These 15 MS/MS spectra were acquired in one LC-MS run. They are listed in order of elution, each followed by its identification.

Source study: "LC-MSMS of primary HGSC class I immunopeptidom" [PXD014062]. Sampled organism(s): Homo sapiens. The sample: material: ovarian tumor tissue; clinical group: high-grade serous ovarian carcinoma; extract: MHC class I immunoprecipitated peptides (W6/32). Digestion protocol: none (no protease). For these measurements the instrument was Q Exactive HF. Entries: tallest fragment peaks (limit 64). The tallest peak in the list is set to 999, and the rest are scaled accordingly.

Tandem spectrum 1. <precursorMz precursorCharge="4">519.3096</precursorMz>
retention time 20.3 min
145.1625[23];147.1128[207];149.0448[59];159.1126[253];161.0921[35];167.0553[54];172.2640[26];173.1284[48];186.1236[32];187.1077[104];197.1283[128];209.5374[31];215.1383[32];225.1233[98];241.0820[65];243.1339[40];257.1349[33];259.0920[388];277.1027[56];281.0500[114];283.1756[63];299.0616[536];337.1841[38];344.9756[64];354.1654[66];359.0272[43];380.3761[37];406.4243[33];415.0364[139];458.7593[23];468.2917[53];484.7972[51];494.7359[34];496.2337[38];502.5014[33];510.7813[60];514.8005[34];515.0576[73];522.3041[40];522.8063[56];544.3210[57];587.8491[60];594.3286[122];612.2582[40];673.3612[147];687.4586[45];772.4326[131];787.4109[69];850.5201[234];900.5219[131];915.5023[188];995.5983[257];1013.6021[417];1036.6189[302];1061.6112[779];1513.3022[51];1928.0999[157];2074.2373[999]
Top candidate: TSARKEVKLPGKGKSTMKK [90%]
Modifications: none; Elemental formula: C89H164N28O26S; Mass error: +0.0 ppm; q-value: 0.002; From protein: Heterochromatin protein 1-binding protein 3 (HP1BP3, Q5SSJ5); Location: 529-547
Ions assigned: y1 = 147.11 | a2 = 161.09 | b6^3 = 225.12 | int. PGK = 283.18 | b6^2 = 337.18 | int. PGKGK = 468.29 | precursor-18^4 = 514.80 | precursor-17^4 = 515.06 | y10-18^2 = 522.30 | y10-17^2 = 522.81 | b5 = 544.32 | y11^2 = 587.85 | y5 = 594.33 | b6 = 673.36 | b7 = 772.43 | b8 = 900.52 | b9-18 = 995.60 | b9 = 1013.60 | y10 = 1061.61 | b18 = 1928.10

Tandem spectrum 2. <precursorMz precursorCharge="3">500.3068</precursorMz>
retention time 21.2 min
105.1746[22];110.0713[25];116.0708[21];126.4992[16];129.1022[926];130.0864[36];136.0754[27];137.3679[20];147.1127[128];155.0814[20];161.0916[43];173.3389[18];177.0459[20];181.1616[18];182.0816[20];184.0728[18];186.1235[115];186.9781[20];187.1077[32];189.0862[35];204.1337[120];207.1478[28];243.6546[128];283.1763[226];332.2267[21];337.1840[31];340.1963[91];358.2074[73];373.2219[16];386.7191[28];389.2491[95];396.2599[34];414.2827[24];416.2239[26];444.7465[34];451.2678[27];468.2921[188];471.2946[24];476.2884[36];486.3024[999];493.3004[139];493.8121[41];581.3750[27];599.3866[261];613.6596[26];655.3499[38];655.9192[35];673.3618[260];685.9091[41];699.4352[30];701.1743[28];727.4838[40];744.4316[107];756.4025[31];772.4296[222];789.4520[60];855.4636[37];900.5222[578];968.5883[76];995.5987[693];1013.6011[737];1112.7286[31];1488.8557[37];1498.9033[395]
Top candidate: TSARKEVKLPGKGK [99%]
Modifications: none; Elemental formula: C65H119N21O19; Mass error: -0.4 ppm; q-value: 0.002; From protein: Heterochromatin protein 1-binding protein 3 (HP1BP3, Q5SSJ5); Location: 529-542
Ions assigned: y1-18 = 129.10 | y1-17 = 130.09 | y1 = 147.11 | int. PG = 155.08 | a2 = 161.09 | y2-18 = 186.12 | y2-17 = 187.11 | b2 = 189.09 | y2 = 204.13 | y5^2 = 243.65 | int. PGK = 283.18 | y3 = 332.23 | b6^2 = 337.18 | int. PGKG = 340.20 | b7^2 = 386.72 | y4 = 389.25 | int. KLPG = 396.26 | b4 = 416.22 | y5 = 486.30 | y6 = 599.39 | b6-18 = 655.35 | y12^2 = 655.92 | b6 = 673.36 | y13^2 = 699.44 | y7 = 727.48 | a7 = 744.43 | b7 = 772.43 | b8 = 900.52 | b9-18 = 995.60 | b9 = 1013.60 | precursor = 1498.90

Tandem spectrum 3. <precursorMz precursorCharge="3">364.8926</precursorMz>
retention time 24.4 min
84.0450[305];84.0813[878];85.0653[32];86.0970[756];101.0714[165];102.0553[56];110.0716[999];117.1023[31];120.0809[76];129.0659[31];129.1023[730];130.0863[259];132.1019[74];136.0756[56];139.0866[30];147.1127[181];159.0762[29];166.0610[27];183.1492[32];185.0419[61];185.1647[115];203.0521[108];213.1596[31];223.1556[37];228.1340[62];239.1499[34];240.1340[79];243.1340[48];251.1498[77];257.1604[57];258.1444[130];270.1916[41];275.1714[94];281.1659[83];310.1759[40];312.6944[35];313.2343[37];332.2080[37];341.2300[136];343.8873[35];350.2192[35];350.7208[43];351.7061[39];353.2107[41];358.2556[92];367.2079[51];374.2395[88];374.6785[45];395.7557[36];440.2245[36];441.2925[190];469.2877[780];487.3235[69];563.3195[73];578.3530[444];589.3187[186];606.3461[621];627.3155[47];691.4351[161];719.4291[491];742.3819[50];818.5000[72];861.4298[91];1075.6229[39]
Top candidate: RLAQHLVQK [99%]
Modifications: none; Elemental formula: C48H85N17O12; Mass error: -0.4 ppm; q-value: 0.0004
Ions assigned: imm. Q-17 = 84.05 | imm. K-17 = 84.08 | imm. L/I = 86.10 | imm. Q = 101.07 | imm. H = 110.07 | y1-18 = 129.10 | y1-17 = 130.09 | y1 = 147.11 | int. LV-28 = 185.16 | int. LV = 213.16 | int. HL-28 = 223.16 | int. VQ = 228.13 | int. HL = 251.15 | y2-18 = 257.16 | y2-17 = 258.14 | b2 = 270.19 | y2 = 275.17 | y5^2 = 312.69 | a3 = 313.23 | b3 = 341.23 | int. HLV = 350.22 | b6-17^2 = 351.71 | y3 = 374.24 | a4 = 441.29 | b4 = 469.29 | y4 = 487.32 | a5 = 578.35 | b5-17 = 589.32 | b5 = 606.35 | a6 = 691.44 | b6 = 719.43 | b7 = 818.50

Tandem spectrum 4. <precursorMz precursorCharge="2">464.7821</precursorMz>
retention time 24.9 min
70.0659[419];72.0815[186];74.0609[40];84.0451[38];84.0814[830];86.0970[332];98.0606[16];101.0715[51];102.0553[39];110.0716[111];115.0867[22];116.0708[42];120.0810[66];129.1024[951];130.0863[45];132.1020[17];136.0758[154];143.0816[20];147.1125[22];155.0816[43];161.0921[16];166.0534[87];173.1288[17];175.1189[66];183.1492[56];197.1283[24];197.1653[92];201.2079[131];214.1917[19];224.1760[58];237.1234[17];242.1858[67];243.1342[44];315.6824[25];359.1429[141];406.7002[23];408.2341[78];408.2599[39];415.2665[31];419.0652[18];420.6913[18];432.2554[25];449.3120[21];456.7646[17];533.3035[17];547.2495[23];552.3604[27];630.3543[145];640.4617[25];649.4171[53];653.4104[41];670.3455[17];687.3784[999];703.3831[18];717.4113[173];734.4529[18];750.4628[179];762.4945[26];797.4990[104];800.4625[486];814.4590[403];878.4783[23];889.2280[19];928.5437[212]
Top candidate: KLGPTVASR [99%]
Modifications: none; Elemental formula: C40H73N13O12; Mass error: -0.6 ppm; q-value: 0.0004; From protein: WD repeat-containing protein 81 (WDR81, Q562E7); Location: 1235-1243
Ions assigned: imm. P = 70.07 | imm. V = 72.08 | imm. T = 74.06 | imm. K-17 = 84.08 | imm. L/I = 86.10 | y1 = 175.12 | a2 = 214.19 | b2-18 = 224.18 | b2 = 242.19 | y6^2 = 315.68 | y4 = 432.26 | y5 = 533.30 | y6 = 630.35 | y7-17 = 670.35 | y7 = 687.38 | y8 = 800.46

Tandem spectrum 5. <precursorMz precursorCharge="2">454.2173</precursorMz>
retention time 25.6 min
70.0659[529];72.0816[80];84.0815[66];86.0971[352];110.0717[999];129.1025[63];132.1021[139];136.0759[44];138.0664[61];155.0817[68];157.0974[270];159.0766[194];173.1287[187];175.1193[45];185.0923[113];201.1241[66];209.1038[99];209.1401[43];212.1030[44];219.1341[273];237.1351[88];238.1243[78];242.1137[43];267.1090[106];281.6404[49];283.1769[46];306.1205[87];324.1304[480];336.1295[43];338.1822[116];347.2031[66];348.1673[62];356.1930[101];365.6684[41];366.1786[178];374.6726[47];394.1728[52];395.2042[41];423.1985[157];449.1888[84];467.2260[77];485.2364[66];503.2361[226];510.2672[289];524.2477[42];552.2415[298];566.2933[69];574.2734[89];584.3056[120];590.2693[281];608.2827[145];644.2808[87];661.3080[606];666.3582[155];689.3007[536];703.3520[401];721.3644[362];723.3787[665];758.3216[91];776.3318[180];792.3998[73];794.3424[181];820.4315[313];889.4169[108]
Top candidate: DAHVEHSI [99%]
Modifications: none; Elemental formula: C38H58N12O14; Mass error: +0.6 ppm; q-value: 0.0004; From protein: Triggering receptor expressed on myeloid cells 2 (TREM2, Q9NZC2); Location: 152-159
Ions assigned: imm. V = 72.08 | imm. L/I = 86.10 | imm. H = 110.07 | y1 = 132.10 | a2 = 159.08 | y2-18 = 201.12 | int. AH = 209.10 | int. HV-28 = 209.14 | b4^2 = 212.10 | y2 = 219.13 | int. HV = 237.14 | int. EH = 267.11 | b3-18 = 306.12 | b3 = 324.13 | y3-18 = 338.18 | int. HVE-18 = 348.17 | y3 = 356.19 | int. HVE = 366.18 | a4 = 395.20 | b4 = 423.20 | y4-18 = 467.23 | y4 = 485.24 | int. HVEH = 503.24 | a5 = 524.25 | b5 = 552.24 | y5-18 = 566.29 | y5 = 584.31 | a6 = 661.31 | b6 = 689.30 | y6-18 = 703.35 | y6 = 721.36 | b7-18 = 758.32 | b7 = 776.33 | y7 = 792.40

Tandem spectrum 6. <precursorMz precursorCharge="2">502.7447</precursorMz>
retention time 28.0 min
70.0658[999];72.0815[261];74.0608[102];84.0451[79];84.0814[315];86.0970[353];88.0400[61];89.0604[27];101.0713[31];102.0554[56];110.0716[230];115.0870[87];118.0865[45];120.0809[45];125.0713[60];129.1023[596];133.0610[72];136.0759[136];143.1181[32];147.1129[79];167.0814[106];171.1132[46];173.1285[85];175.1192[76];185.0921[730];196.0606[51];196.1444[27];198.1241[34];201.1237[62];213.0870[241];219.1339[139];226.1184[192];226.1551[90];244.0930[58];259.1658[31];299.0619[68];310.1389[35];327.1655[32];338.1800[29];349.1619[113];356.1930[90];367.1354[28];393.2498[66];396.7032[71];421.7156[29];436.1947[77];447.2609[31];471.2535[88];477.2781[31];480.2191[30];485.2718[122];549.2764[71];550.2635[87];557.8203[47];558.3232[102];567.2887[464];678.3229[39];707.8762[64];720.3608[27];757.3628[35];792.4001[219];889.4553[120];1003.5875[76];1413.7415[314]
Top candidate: DPPQPNHSI [99%]
Modifications: none; Elemental formula: C43H65N13O15; Mass error: +2.5 ppm; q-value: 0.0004; From protein: Microtubule organization protein AKNA (AKNA, Q7Z591); Location: 478-486
Ions assigned: imm. P = 70.07 | imm. Q-17 = 84.05 | imm. L/I = 86.10 | a1 = 88.04 | imm. Q = 101.07 | imm. H = 110.07 | a2 = 185.09 | int. PQ-28 = 198.12 | y2-18 = 201.12 | b2 = 213.09 | y2 = 219.13 | int. PQ = 226.12 | b3 = 310.14 | y3-18 = 338.18 | int. PNH = 349.16 | y3 = 356.19 | y7^2 = 396.70 | int. PNHS = 436.19 | y5-18 = 549.28 | y5-17 = 550.26 | y5 = 567.29 | y6-17 = 678.32 | y7 = 792.40 | y8 = 889.46

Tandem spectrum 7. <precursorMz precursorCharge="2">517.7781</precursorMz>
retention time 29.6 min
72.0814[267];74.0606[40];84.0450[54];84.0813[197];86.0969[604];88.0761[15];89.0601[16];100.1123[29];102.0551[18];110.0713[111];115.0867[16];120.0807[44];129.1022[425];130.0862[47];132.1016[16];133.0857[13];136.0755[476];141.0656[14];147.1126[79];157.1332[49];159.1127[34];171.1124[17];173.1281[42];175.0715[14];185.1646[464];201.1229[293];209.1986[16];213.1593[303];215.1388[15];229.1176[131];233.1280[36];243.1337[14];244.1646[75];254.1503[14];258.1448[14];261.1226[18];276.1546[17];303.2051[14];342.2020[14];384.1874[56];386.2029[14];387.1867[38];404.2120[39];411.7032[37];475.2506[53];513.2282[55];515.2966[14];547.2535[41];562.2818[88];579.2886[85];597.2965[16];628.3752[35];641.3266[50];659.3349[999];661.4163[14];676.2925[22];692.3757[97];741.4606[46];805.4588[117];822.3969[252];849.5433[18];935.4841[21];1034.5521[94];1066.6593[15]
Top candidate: VLYPSAQEK [99%]
Modifications: none; Elemental formula: C47H75N11O15; Mass error: -2.7 ppm; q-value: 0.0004; From protein: 2',5'-phosphodiesterase 12 (PDE12, Q6L8Q7); Location: 419-427
Ions assigned: imm. V = 72.08 | imm. E-18 = 84.05 | imm. K-17 = 84.08 | imm. L/I = 86.10 | imm. E = 102.06 | y1-18 = 129.10 | y1-17 = 130.09 | imm. Y = 136.08 | y1 = 147.11 | a2 = 185.16 | b2 = 213.16 | int. YP-28 = 233.13 | y2-18 = 258.14 | int. YP = 261.12 | y2 = 276.15 | int. PSAQ = 384.19 | y3-18 = 386.20 | y3-17 = 387.19 | y3 = 404.21 | y7^2 = 411.70 | y4 = 475.25 | int. PSAQE = 513.23 | y5 = 562.28 | y6-18 = 641.33 | y6 = 659.33 | y7 = 822.40 | y8 = 935.48 | precursor = 1034.55

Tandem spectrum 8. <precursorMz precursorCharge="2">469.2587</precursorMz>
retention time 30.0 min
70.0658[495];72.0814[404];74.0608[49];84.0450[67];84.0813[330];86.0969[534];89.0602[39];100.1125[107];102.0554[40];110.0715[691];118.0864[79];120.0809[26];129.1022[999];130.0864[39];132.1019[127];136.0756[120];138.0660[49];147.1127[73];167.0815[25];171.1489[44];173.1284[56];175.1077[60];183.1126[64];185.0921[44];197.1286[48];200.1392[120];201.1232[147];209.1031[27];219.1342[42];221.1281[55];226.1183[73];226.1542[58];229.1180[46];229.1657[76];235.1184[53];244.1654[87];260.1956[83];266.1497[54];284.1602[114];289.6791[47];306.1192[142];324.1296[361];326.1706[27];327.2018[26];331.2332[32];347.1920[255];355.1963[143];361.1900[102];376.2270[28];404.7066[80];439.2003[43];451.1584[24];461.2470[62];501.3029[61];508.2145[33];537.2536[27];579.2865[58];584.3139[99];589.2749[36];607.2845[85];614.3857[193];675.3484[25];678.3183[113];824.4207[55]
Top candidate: DAHPSVAKI [99%]
Modifications: none; Elemental formula: C41H68N12O13; Mass error: -0.0 ppm; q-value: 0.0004; From protein: BAG family molecular chaperone regulator 5 (BAG5, Q9UL15); Location: 178-186
Ions assigned: imm. P = 70.07 | imm. V = 72.08 | imm. K-17 = 84.08 | imm. L/I = 86.10 | imm. H = 110.07 | y1 = 132.10 | int. PS-18 = 167.08 | int. PS = 185.09 | int. AK = 200.14 | int. AH = 209.10 | int. HP = 235.12 | y2 = 260.20 | int. PSV-18 = 266.15 | int. PSV = 284.16 | b3-18 = 306.12 | b3 = 324.13 | y3 = 331.23 | int. PSVA = 355.20 | y7^2 = 376.23 | b5 = 508.21 | a6 = 579.29 | b6-18 = 589.27 | b6 = 607.28 | y6 = 614.39 | b7 = 678.32

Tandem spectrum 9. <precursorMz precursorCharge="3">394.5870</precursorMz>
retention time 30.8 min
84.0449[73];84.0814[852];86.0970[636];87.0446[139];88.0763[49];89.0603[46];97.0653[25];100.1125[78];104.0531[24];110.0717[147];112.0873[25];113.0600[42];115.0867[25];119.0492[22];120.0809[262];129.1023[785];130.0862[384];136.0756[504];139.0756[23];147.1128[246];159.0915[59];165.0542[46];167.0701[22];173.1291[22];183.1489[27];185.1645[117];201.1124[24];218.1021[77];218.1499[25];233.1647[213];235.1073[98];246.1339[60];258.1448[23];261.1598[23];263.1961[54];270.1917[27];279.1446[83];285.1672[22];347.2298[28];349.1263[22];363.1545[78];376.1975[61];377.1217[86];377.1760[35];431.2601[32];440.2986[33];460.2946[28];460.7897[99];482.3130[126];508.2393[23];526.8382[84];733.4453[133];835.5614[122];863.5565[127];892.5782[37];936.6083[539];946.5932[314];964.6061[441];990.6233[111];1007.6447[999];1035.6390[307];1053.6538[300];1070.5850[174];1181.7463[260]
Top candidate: RILGPRGLTAK [99%]
Modifications: none; Elemental formula: C52H96N18O13; Mass error: -1.1 ppm; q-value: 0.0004; From protein: KH domain-containing RNA-binding protein QKI (QKI, Q96PU8); Location: 101-111
Ions assigned: imm. K-17 = 84.08 | imm. L/I = 86.10 | imm. R-17 = 112.09 | y1-18 = 129.10 | y1-17 = 130.09 | y1 = 147.11 | y2 = 218.15 | b2 = 270.19 | b6^2 = 347.23 | b4 = 440.30 | b7-17 = 733.45 | a8 = 835.56 | b8 = 863.56 | a9 = 936.61 | b9-18 = 946.59 | b9 = 964.61 | y10-18 = 1007.64 | b10 = 1035.64 | precursor = 1181.75

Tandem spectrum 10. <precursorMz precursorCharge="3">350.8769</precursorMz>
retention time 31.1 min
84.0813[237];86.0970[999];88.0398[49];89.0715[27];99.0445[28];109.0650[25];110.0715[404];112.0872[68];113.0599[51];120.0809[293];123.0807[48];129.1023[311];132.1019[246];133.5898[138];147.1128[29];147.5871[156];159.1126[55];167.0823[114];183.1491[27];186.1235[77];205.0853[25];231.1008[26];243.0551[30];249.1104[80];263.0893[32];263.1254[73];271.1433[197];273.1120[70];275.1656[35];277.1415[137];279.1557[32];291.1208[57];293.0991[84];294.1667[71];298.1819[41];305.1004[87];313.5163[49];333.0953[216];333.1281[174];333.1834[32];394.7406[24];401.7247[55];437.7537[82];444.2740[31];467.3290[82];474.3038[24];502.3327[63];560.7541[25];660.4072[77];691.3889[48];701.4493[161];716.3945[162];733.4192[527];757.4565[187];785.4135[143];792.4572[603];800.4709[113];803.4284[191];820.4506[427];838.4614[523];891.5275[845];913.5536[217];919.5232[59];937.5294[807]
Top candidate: HRPSVRSVL [99%]
Modifications: none; Elemental formula: C45H79N17O12; Mass error: -0.5 ppm; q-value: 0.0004
Ions assigned: imm. L/I = 86.10 | imm. H = 110.07 | imm. R-17 = 112.09 | y1 = 132.10 | b2^2 = 147.59 | b2-17 = 277.14 | b2 = 294.17 | b7-18^2 = 401.72 | y4 = 474.30 | y6 = 660.41 | b6-17 = 716.39 | b6 = 733.42 | y7 = 757.46 | a7 = 792.46 | b7-17 = 803.43 | b7 = 820.45 | a8 = 891.53 | y8 = 913.55 | b8 = 919.52

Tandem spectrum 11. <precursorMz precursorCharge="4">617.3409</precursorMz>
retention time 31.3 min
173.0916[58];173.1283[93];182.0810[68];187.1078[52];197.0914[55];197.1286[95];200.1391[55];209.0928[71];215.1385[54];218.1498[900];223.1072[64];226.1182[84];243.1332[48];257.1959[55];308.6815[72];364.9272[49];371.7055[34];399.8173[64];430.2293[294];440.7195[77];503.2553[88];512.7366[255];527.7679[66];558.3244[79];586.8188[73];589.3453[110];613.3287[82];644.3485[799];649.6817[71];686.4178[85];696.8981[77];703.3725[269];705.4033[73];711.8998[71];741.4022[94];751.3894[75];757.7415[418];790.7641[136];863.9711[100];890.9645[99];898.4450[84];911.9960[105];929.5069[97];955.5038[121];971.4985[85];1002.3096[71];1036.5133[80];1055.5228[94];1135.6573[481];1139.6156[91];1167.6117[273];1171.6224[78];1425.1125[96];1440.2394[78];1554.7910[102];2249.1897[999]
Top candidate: PVYRQPPESLKLEAGDKKPDAK [99%]
Modifications: none; Elemental formula: C110H180N30O34; Mass error: +2.7 ppm; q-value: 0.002; From protein: NADH dehydrogenase [ubiquinone] iron-sulfur protein 3, mitochondrial (NDUFS3, O75489); Location: 243-264
Ions assigned: b2 = 197.13 | y2-18 = 200.14 | int. LE-28 = 215.14 | y2 = 218.15 | int. QP = 226.12 | int. LE = 243.13 | int. KK = 257.20 | y4 = 430.23 | b9^2 = 527.77 | y5 = 558.32 | b5 = 644.35 | y6 = 686.42 | b6 = 741.40 | b16^2 = 890.96 | y17^2 = 912.00 | y9 = 929.51 | b9-18 = 1036.51 | a10 = 1139.62 | b10 = 1167.61 | y11 = 1171.62 | b20 = 2249.19

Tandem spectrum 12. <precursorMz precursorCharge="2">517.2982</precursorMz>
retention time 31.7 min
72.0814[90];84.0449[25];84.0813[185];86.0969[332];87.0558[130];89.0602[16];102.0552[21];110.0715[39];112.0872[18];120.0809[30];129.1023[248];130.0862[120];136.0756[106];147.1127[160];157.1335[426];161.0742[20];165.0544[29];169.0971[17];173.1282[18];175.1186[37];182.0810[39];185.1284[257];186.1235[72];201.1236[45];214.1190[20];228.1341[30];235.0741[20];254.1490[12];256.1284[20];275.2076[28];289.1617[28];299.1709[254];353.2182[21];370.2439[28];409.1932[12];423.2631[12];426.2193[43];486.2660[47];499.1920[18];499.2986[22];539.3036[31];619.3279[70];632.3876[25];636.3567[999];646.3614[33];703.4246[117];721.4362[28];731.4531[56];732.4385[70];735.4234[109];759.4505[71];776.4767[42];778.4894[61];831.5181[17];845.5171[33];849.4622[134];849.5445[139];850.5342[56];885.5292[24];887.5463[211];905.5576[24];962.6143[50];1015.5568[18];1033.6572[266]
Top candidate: ALNVPLHNR [99%]
Modifications: none; Elemental formula: C45H76N16O12; Mass error: -1.0 ppm; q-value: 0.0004; From protein: Protein phosphatase 1 regulatory subunit 21 (PPP1R21, Q6ZMI0); Location: 238-246
Ions assigned: imm. V = 72.08 | imm. L/I = 86.10 | imm. N = 87.06 | imm. H = 110.07 | imm. R-17 = 112.09 | a2 = 157.13 | y1 = 175.12 | b2 = 185.13 | int. NV-28 = 186.12 | int. NV = 214.12 | int. LN = 228.13 | y2 = 289.16 | b3 = 299.17 | y3-17 = 409.19 | y3 = 426.22 | y4 = 539.30 | y5-17 = 619.33 | y5 = 636.36 | y6 = 735.42 | y7 = 849.46
Probable second peptide in the scan: ALASRFLKK/2 at m/z 517.33, with y1 = 147.11 | y2 = 275.21 | b5 = 499.30 | b6 = 646.36 | b7 = 759.45 | y6 = 778.49 | b8 = 887.55 | y8 = 962.61

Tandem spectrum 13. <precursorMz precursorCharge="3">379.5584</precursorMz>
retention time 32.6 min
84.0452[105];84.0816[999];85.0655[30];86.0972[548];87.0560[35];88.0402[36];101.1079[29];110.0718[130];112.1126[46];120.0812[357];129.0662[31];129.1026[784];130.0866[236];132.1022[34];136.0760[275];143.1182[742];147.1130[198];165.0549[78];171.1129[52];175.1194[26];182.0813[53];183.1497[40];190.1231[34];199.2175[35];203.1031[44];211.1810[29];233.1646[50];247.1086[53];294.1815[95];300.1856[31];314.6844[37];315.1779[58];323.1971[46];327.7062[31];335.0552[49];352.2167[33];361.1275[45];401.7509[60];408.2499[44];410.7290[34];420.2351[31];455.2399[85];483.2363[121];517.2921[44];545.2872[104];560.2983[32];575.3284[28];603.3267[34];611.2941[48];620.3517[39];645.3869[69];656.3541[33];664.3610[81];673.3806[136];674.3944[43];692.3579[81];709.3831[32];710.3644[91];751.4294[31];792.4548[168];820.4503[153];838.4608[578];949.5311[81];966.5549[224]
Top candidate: GIKSGRMIFK [99%]
Modifications: none; Elemental formula: C51H89N15O12S; Mass error: -0.2 ppm; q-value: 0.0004; From protein: Cleavage stimulation factor subunit 3 (CSTF3, Q12996); Location: 390-399
Ions assigned: imm. K-17 = 84.08 | imm. L/I = 86.10 | imm. K = 101.11 | imm. F = 120.08 | y1-18 = 129.10 | y1-17 = 130.09 | a2 = 143.12 | y1 = 147.11 | b2 = 171.11 | y2 = 294.18 | b6^2 = 300.19 | y7-18^2 = 410.73 | y6 = 751.43 | y7-18 = 820.45 | y7 = 838.46 | y8-17 = 949.53 | y8 = 966.55

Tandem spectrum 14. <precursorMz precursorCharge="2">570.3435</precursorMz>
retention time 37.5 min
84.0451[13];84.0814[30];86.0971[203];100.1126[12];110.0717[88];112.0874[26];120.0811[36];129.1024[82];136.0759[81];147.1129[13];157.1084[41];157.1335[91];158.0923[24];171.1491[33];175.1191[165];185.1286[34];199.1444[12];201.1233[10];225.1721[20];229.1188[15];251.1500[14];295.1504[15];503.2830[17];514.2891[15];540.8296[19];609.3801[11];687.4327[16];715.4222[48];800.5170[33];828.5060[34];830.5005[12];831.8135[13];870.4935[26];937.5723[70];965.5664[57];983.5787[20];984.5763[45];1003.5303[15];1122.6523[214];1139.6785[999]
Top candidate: RLFNAIIHR [99%]
Modifications: none; Elemental formula: C52H86N18O11; Mass error: +0.1 ppm; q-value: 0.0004; From protein: Plectin (PLEC, Q15149); Location: 328-336
Ions assigned: imm. L/I = 86.10 | imm. H = 110.07 | imm. R-17 = 112.09 | imm. F = 120.08 | y1-18 = 157.11 | y1-17 = 158.09 | y1 = 175.12 | y2-17 = 295.15 | y5 = 609.38 | a6 = 687.43 | b6 = 715.42 | a7 = 800.52 | b7 = 828.51 | y7 = 870.49 | a8 = 937.57 | b8 = 965.57 | y8 = 983.58 | precursor = 1139.68

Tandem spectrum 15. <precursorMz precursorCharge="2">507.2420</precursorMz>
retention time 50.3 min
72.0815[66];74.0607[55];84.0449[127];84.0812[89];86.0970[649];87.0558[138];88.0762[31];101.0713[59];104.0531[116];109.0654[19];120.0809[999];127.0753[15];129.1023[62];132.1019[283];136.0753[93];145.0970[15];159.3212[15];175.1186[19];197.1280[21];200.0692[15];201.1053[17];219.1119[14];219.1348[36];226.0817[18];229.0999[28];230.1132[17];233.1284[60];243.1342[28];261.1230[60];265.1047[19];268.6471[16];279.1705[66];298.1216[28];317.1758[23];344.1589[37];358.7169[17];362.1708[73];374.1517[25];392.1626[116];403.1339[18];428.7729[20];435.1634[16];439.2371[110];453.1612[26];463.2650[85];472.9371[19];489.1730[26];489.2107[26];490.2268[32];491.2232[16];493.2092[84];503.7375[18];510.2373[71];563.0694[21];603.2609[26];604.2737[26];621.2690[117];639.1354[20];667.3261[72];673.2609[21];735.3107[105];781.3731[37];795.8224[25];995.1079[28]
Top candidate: MPYTQNFI [98%]
Modifications: none; Elemental formula: C47H68N10O13S; Mass error: +0.6 ppm; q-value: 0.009; From protein: Aryl hydrocarbon receptor (AHR, P35869); Location: 694-701
Ions assigned: imm. T = 74.06 | imm. Q-17 = 84.04 | imm. L/I = 86.10 | imm. N = 87.06 | imm. Q = 101.07 | imm. M = 104.05 | imm. F = 120.08 | y1 = 132.10 | imm. Y = 136.08 | a2 = 201.11 | b2 = 229.10 | int. TQ = 230.11 | int. PY-28 = 233.13 | int. PY = 261.12 | y2 = 279.17 | int. PYT-18 = 344.16 | int. PYT = 362.17 | b3-18 = 374.15 | b3 = 392.16 | int. PYTQ = 490.23 | int. TQNF = 491.22 | b4 = 493.21 | b5-18 = 603.26 | int. PYTQN = 604.27 | b5 = 621.27 | b6 = 735.31